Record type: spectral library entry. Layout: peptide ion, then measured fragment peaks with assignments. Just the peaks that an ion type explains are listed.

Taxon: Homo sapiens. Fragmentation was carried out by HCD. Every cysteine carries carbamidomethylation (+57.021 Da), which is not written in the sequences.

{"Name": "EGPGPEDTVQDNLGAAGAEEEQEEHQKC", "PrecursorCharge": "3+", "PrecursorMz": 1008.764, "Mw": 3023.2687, "msms": [[227.102, 28, "internal PE"], [266.114, 22, "b3-H2O"], [307.143, 26, "y2"], [323.135, 31, "b4-H2O"], [381.175, 29, "internal PGPE"], [496.204, 34, "internal PGPED"], [549.232, 35, "b6-H2O"], [572.262, 27, "y4"], [701.307, 24, "y5"], [737.298, 25, "y12 2+"], [765.299, 39, "b8-H2O"], [836.853, 30, "y15 2+"], [946.746, 100, "y26 3+"], [1010.457, 27, "b10"], [1063.444, 48, "y19-NH3 2+"], [1087.453, 24, "y8"], [1121.504, 30, "y20 2+"], [1172.022, 33, "y21 2+"], [1216.486, 37, "y9"], [1229.527, 26, "y22 2+"], [1239.514, 24, "b12"], [1342.573, 33, "y24 2+"], [1345.543, 27, "y10"], [1473.579, 56, "y12"], [1544.634, 32, "y13"], [1672.690, 36, "y15"]]}
Match probability: 99%